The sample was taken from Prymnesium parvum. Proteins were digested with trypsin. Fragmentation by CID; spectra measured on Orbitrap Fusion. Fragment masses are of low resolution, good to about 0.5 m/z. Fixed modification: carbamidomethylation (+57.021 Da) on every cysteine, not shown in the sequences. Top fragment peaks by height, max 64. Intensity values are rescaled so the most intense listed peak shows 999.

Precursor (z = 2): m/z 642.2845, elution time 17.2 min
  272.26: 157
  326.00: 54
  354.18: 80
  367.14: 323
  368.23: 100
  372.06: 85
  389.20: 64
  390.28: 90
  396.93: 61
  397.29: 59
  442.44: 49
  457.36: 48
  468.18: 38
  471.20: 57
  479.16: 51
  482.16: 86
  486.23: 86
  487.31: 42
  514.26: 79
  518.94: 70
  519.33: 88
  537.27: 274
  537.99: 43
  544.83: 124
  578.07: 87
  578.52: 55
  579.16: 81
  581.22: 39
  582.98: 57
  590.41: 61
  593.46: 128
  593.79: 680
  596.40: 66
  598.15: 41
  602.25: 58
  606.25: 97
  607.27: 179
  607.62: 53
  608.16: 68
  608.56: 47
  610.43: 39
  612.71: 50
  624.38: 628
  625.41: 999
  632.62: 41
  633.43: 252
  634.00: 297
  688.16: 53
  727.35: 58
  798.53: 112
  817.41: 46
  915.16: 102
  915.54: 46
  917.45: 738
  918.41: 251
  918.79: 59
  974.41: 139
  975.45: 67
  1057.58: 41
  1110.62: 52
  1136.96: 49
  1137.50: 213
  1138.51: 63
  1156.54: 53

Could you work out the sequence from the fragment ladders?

The precursor is at m/z 642.2845, its charge is 2+, and its neutral mass is 1282.554 Da.

With water plus a proton (19.018) as the starting point, the y ladder from the C-terminus reads:
y ion 367.14: +348.12 = a gap that this step does not resolve
y ion 482.16: +115.02 = D
y ion 596.40: +114.24 = N
y ion 727.35: +130.95 = M
y ion 798.53: +71.18 = A
What remains between the final y ion and the whole peptide (MH+)? 485.03 = a gap that this step does not resolve

We read the b series from the N-terminus, starting from a proton (1.007):
b ion 486.23: +485.22 = a gap that this step does not resolve
b ion 688.16: +201.93 = a mass that would fit A + M, or D + S, or T + T
b ion 917.45: +229.29 = a mass that would fit D + N, or K/Q + T
b ion 974.41: +56.96 = G
b ion 1137.50: +163.09 = Y
From the final b ion to the full peptide (MH+, water subtracted): 128.05 = K/Q

Combined: <485.22>AMNDGY(K/Q). These steps give only the mass of each gap.

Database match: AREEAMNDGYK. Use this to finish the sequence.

The gap of 485.22 is AREE, calculated 485.223.
Calculated mass 1282.561 Da; observed 1282.554 Da.

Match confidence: 0.99
Peak assignments: b8 = 917.45, y3 = 367.14, prec-H2O++ = 633.43, b8 isotope = 918.41, b10 = 1137.50, b9 = 974.41, y7 = 798.53, y3 isotope = 368.23, y4 = 482.16, b4 = 486.23, b9 isotope = 975.45, y5 = 596.40, b10 isotope = 1138.51, y6 = 727.35, b6 = 688.16, b4-H2O = 468.18